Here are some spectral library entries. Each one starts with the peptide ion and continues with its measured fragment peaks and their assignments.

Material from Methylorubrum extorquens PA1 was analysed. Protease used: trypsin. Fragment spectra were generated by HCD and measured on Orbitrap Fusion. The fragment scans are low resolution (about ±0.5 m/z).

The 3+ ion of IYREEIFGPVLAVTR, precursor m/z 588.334
120.2[31] <imm. F>
127.2[20]
129.1[17]
133.1[14]
136.1[21] <imm. Y>
155.1[21]
169.2[27]
227.3[22]
233.3[17]
249.2[15] <a2>
254.1[25]
276.1[25] <y2>
311.0[15]
339.3[20]
341.8[18]
373.1[22]
375.1[21]
378.4[44] <y7(2+)>
379.1[21]
407.1[15] <y8(2+)>
423.2[19]
440.8[16]
446.4[100] <y4>
447.4[28] <y4 M+1>
469.4[24]
471.1[24]
487.4[17]
505.1[22] <b8(2+)>
523.7[16]
528.6[27]
540.2[15]
553.6[14] <b9(2+)>
559.2[82]
560.0[72]
571.4[18]
622.8[14]
629.7[18]
658.6[26] <y6>
661.9[16]
665.7[16]
685.8[24]
691.4[34] <b5>
702.5[14]
706.0[25]
721.8[17]
724.4[16]
748.8[15]
755.6[40] <y7>
756.4[51]
804.5[50] <b6>
805.6[24] <b6 M+1>
809.5[18]
812.7[34] <y8>
870.7[15]
886.0[24]
895.5[43]
896.5[33]
901.4[18]
902.4[21]
915.9[20]
941.7[18]
952.5[29]
1008.6[51] <b8>
1010.5[17]
Conf.: 0.99